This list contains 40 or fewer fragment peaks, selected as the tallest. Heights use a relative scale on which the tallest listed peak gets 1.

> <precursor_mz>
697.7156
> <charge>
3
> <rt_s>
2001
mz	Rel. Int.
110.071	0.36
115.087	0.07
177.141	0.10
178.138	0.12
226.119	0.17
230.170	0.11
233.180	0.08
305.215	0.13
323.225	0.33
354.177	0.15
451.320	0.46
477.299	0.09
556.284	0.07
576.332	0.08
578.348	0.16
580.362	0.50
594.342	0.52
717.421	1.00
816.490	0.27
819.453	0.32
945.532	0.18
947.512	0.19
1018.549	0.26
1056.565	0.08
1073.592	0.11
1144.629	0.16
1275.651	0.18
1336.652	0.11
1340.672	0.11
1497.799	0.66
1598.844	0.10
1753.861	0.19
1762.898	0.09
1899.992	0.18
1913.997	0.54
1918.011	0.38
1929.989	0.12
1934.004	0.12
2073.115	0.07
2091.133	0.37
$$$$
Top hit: [+304.2071]-TATP[+15.9949]QQAQEVHEK[+304.2071]
How sure: outside chance, 30%
Precursor neutral mass: 2090.125 Da
Matched peaks: 110.071 is imm(H) | 305.215 is whole tag | 451.320 is y1 | 477.299 is b2 | 578.348 is b3 | 580.362 is y2 | 717.421 is y3 | 816.490 is y4 | 819.453 is b5 | 945.532 is y5 | 947.512 is b6 | 1018.549 is b7 | 1056.565 is y6-NH3 | 1073.592 is y6 | 1144.629 is y7 | 1275.651 is b9 | 2091.133 is precursor

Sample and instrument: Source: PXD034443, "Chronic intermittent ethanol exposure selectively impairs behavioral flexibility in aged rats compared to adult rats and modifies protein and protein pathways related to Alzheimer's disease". Origin (species): Rattus norvegicus. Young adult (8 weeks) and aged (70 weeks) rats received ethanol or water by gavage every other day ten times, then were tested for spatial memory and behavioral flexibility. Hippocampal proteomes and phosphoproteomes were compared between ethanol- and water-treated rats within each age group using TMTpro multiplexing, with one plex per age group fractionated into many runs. Sample conditions: material: hippocampus; time: aged (70 weeks old at start); tmt mix: ethanol gavage and water gavage rats; fraction: 18. Proteolytic enzyme: trypsin. Instrument = Q Exactive HF.